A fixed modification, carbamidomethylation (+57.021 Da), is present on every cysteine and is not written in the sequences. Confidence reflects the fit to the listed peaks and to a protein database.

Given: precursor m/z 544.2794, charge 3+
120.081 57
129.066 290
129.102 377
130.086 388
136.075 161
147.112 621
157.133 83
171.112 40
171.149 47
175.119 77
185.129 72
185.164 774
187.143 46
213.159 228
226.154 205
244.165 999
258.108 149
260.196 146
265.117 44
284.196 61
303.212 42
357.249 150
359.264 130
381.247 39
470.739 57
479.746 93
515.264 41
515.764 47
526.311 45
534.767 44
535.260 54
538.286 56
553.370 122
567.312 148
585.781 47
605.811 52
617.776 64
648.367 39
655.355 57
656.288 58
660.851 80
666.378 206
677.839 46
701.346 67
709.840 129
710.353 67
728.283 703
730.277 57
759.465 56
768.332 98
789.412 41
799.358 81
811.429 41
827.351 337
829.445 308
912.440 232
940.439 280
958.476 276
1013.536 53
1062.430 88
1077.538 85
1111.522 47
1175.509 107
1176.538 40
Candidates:
- IVALM(+15.99)ETHS(+79.97)PVLPK, high
- IVALM(+15.99)ET(+79.97)HSPVLPK, very low
The fragments leave the site open.
Modified residues: oxidation on M5 and phosphorylation on S9 | Theoretical neutral mass: 1629.8201 Da | Error: -2.3 ppm | Share of listed intensity explained: 52% | Bonds covered: 9 of 13 | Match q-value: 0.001 | Protein's organism: Mus musculus | Neutral mass: 1629.816 Da | Residues whose order the peaks leave open: I1-V2, M5-E6, T7-S9
Ion assignments (best match):
- y2+, 244.165
- a2+, 185.164
- y1+, 147.112
- y1-NH3+, 130.086
- y1-H2O+, 129.102
- y8+, 958.476
- b2+, 213.159
- y2-H2O+, 226.154
- y3+, 357.249
- y12++, 709.840
- y5+, 553.370
- b10+, 1175.509
- b10-H3PO4+, 1077.538
- int. AL-CO, 157.133
- y12-H3PO4++, 660.851
- int. AL, 185.129
- y10++, 617.776
- b3+, 284.196
- y8-H2O++, 470.739
- y9-H2O++, 535.260
- y10-CH4SO++, 585.781
- b10-CH4SO+, 1111.522
- y12-CH4SO++, 677.839
- int. VA, 171.112

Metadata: The material is from Mus musculus. Sample details: strain: Pkd1 flox/flox; Pax8rtTA; TetOCre; material: primary kidney cell culture; extract: anti-Anks3 immunoprecipitate, 75 kDa gel band. Protease for the digest: trypsin. Acquired on Q Exactive Plus.